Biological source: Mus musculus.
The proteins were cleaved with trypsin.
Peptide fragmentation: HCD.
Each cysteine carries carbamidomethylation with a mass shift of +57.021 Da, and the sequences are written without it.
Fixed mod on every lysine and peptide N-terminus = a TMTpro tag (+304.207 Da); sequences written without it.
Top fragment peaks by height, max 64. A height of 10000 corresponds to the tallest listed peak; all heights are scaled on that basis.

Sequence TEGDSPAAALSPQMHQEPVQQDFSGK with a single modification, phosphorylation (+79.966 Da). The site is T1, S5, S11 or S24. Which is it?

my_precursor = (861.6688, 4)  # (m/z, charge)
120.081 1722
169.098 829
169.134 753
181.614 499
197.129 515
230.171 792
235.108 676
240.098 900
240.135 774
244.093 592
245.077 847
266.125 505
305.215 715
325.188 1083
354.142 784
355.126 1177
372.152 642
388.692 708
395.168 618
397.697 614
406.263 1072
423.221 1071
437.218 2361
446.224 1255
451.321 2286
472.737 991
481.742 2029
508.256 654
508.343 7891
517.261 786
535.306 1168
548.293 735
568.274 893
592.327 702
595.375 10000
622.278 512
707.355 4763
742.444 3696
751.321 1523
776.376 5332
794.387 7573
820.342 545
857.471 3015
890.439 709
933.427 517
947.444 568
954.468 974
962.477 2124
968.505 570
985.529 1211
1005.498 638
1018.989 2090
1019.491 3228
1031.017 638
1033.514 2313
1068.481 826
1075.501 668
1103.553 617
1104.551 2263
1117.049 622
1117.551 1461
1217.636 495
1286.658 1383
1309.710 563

The modified residue is S11: TEGDSPAAALS(ph)PQMHQEPVQQDFSGK. Modification at S11 explains b(5) at 794.387, b(8) at 1033.514 and b(9) at 1104.551; modification at S5 does not. Localization to S11 is in line with b(4) at 707.355, b(5) at 794.387 and b(8) at 1033.514; localization to T1 is not. When tested against y(3) at 595.375, y(4) at 742.444 and y(5) at 857.471, the placement at S11 holds and the placement at S24 does not.

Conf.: 99%
Annotated peaks: 120.081 [immonium F] | 169.098 [internal PA] | 169.134 [internal PV-CO] | 197.129 [internal PV] | 235.108 [internal FS] | 240.135 [internal PAA] | 244.093 [internal QD] | 266.125 [internal HQ] | 305.215 [whole tag] | 325.188 [internal PVQ] | 372.152 [internal QQD] | 395.168 [internal HQE] | 406.263 [b(1)] | 451.321 [y(1)] | 508.343 [y(2)] | 535.306 [b(2)] | 548.293 [y(7)-H2O^2] | 568.274 [internal PVQQD] | 592.327 [b(3)] | 595.375 [y(3)] | 622.278 [internal PQMHQ] | 707.355 [b(4)] | 742.444 [y(4)] | 751.321 [internal PQMHQE] | 776.376 [b(5)-H2O] | 794.387 [b(5)] | 857.471 [y(5)] | 890.439 [b(15)-H3PO4^2] | 954.468 [b(16)-H3PO4^2] | 962.477 [b(7)] | 968.505 [y(6)-NH3] | 985.529 [y(6)] | 1018.989 [b(17)-H3PO4^2] | 1019.491 [b(17)-H3PO4^2 isotope] | 1033.514 [b(8)] | 1104.551 [b(9)] | 1117.049 [b(19)-H3PO4^2] | 1117.551 [b(19)-H3PO4^2 isotope] | 1217.636 [b(10)] | 1286.658 [b(11)-H3PO4] | 1309.710 [y(9)]